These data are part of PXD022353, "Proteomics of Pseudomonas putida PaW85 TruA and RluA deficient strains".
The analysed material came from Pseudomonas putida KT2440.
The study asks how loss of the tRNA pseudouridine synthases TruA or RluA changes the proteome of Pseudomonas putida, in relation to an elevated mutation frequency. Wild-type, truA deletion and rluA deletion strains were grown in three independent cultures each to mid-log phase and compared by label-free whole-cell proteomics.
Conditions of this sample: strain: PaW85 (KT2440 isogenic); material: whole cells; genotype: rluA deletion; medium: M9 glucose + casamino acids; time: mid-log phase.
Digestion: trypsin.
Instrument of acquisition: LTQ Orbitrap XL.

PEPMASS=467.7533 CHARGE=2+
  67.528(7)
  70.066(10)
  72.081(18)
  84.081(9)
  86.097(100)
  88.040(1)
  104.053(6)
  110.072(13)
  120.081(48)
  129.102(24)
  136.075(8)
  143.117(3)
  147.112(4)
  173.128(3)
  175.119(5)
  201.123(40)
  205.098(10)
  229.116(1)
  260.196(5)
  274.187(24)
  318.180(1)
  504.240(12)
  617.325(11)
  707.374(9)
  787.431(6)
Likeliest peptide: FGLDLDVR
Assignment confidence: fairly high, 95%
PTMs: none | Calculated monoisotopic mass: 933.4920 Da | Precursor error: +0.1 ppm | Intensity explained: 70% | Stretches of unproven order: D4-D6
Ion assignments:
- 175.12: y1
- 274.19: y2
- 617.33: y5
- 787.43: y7
- 205.10: b2
- 318.18: b3
- 201.12: internal LD-CO
- 229.12: internal LD
- 72.08: imm V
- 86.10: imm L/I
- 88.04: imm D
- 120.08: imm F